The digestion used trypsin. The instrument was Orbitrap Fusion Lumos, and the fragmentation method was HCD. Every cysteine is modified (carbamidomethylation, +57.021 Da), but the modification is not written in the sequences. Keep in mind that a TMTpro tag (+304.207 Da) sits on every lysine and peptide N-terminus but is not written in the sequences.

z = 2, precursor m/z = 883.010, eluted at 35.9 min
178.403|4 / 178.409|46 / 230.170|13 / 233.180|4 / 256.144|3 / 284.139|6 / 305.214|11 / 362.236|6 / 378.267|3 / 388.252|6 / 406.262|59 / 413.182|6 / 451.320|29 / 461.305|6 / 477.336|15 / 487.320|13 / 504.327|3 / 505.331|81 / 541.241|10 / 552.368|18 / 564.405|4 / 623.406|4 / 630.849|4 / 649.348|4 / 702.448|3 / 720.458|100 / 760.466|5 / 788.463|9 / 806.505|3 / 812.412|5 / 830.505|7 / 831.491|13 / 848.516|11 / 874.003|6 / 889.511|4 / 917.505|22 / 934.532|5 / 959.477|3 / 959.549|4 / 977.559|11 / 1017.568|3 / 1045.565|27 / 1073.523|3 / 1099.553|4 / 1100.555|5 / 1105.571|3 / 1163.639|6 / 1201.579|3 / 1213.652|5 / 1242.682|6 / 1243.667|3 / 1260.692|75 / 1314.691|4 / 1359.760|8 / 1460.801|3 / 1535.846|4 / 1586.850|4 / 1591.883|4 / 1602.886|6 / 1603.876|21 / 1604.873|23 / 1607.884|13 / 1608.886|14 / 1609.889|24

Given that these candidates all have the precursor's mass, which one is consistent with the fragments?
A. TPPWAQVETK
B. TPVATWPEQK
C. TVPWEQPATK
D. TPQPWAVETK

Final answer: C, TVPWEQPATK. Matched b and y ions per candidate: 6 for A, 5 for B, 17 for C and 6 for D.

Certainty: high
Labelled peaks: 451.320: y1 +K, 552.368: y2 +T, 623.406: y3 +A, 720.458: y4 +P, 848.516: y5 +Q, 977.559: y6 +E, 1163.639: y7 +W, 1260.692: y8 +P, 630.849: y8^2, 1359.760: y9 +V, 406.262: b1 +T, 505.331: b2 +V, 788.463: b4 +PW, 917.505: b5 +E, 1045.565: b6 +Q, 1213.652: b8 +PA, 1314.691: b9 +T, 702.448: y4-H2O, 830.505: y5-H2O, 831.491: y5-NH3, 959.549: y6-H2O, 1242.682: y8-H2O, 1243.667: y8-NH3, 487.320: b2-H2O, 378.267: a1, 477.336: a2, 760.466: a4, 889.511: a5, 1017.568: a6, 874.003: precursor-H2O^2, 256.144: internal-PW-CO, 284.139: internal-PW, 413.182: internal-PWE, 541.241: internal-PWEQ, 305.214: cleaved tag